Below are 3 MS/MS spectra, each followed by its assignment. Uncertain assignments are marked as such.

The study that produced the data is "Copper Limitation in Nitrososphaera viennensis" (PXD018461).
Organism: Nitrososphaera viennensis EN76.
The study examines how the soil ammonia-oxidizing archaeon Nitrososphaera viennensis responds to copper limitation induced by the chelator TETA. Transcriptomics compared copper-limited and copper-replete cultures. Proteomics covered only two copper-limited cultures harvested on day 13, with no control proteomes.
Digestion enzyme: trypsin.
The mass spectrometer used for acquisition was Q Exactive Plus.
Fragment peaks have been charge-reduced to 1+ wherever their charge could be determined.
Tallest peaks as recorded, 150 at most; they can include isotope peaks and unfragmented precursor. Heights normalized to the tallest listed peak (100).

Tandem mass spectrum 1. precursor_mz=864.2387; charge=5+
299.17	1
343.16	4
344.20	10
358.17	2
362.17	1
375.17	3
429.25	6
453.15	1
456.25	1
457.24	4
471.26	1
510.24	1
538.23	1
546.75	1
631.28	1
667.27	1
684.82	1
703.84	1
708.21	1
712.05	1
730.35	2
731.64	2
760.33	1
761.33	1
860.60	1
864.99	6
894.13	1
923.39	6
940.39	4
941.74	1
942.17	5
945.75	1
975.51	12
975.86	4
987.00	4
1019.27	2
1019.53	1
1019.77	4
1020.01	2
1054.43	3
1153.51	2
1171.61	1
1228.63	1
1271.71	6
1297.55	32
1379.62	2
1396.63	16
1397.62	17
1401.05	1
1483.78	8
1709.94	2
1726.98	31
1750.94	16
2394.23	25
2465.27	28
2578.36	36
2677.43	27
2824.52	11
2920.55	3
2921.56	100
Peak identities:
429.25 y7++
1271.71 y11+
1483.78 y13+
1750.94 y16+
2394.23 y22+
2465.27 y23+
2578.36 y24+
2677.43 y25+
2824.52 y26+
942.17 y26+++
2921.56 y27+
375.17 b4+
538.23 b5+
667.27 b6+
940.39 b8+
1297.55 b11+
1396.63 b12+
510.24 a5+
344.20 VPF internal
358.17 KND internal
453.15 YEC(+57.02) internal
457.24 KNDV internal
471.26 IKND internal
Putative IDs:
1. SGVMYEC(+57.02)IKNDVPFVLAGSIRDDGPIPDVVTDVVEAQRR (probable, 90%)
Calculated mass: 4316.1569 Da; Explained intensity: 74%; Bond coverage: 15 of 38; Species: Nitrososphaera viennensis; Order not shown by the fragments: S1-M4, C7-I8, K9-D11, G18-D23, G24-I26, P27-D28, V29-D32, V33-R39

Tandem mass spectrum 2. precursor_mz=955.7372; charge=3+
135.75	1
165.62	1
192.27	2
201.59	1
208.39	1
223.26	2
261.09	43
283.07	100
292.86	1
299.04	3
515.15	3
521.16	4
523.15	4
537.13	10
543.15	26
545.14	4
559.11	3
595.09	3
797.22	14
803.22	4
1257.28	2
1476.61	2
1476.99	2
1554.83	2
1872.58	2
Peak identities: no assignments
Putative IDs: not identified

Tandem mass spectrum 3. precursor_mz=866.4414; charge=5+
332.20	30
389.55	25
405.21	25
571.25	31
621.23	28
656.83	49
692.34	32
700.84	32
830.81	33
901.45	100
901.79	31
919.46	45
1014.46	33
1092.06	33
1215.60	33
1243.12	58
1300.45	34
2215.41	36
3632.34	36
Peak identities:
1092.06 y18++
901.45 y23+++
1215.60 b11+
700.84 b13++
919.46 b25+++
571.25 b5-H2O+
1014.46 b9-NH3+
656.83 b12-NH3++
692.34 b13-NH3++
332.20 LFA internal
901.79 y23+++ 13C
Putative IDs:
1. QMESLKAQDIANAILFAVDSPHYVNVNEIMLRPTSQER (uncertain, 60%)